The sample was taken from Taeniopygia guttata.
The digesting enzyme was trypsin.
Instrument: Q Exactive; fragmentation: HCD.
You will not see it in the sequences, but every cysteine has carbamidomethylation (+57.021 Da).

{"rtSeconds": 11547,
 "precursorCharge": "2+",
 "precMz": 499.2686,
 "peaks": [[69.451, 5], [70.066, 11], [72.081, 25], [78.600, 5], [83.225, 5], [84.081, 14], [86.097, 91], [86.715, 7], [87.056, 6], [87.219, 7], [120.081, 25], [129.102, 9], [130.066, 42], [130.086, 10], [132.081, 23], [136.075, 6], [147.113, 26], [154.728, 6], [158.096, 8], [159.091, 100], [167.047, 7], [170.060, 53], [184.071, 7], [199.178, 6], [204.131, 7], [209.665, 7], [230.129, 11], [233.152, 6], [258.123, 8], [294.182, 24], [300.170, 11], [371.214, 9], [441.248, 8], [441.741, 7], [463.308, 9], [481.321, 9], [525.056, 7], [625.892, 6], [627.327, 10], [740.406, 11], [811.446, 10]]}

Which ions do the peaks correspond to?
84.081 immonium K-NH3, 86.097 immonium L/I, 120.081 immonium F, 129.102 y1-H2O, 130.086 y1-NH3, 147.113 y1, 159.091 immonium W, 230.129 a2, 258.123 b2, 294.182 y2, 300.170 int(LW), 441.248 y3, 627.327 y4, 740.406 y5, 811.446 y6

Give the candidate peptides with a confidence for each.
WALWFFK
Assignment confidence: near certain, 99%